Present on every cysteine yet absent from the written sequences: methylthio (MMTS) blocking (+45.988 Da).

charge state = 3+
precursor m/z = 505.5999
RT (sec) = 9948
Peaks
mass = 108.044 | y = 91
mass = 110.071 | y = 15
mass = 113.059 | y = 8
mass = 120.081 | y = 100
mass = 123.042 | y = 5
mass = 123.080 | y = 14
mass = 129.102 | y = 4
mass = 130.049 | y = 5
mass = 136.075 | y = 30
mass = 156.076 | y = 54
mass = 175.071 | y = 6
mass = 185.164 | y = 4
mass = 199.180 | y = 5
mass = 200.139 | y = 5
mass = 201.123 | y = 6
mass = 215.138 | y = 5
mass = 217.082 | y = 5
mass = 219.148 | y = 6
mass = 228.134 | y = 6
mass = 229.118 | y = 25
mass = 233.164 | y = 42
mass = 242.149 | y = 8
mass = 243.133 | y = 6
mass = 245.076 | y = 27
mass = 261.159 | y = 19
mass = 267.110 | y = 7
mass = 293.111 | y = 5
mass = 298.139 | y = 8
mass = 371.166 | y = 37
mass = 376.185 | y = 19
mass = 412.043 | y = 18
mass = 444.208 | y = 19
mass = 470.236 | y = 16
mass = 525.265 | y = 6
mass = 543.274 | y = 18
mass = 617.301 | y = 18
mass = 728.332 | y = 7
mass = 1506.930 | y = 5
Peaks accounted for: 110.071 (immonium H), 120.081 (immonium F), 156.076 (y1), 175.071 (a2), 200.139 (internal QV-CO), 201.123 (internal SL), 215.138 (internal LE-CO), 228.134 (internal QV), 242.149 (internal LQ), 243.133 (internal LE), 267.110 (y2-NH3), 298.139 (b3-H2O), 371.166 (y3), 376.185 (internal EFV), 444.208 (b4), 470.236 (y4), 525.265 (b5-H2O), 543.274 (b5), 617.301 (y5), 728.332 (y6-H2O)
Ranking:
  DSLQVILEFVSQH [firm]
Elemental formula: C68H107N17O22 | Theoretical neutral mass: 1513.7777 Da | Backbone bonds with an ion: 6 of 12 | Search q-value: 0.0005 | Source protein: Importin beta SMX1 (SXM1, Q04175) | Location: 932-944 | Species: Saccharomyces cerevisiae | Neutral mass: 1513.778 Da

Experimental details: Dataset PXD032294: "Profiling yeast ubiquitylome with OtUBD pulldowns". The sample was prepared from Saccharomyces cerevisiae. Recorded for this sample: material: whole cell lysate, affinity pulldown eluate; medium: YPD; time: mid-exponential phase. The peptides come from proteins digested with trypsin. The data come from Q Exactive.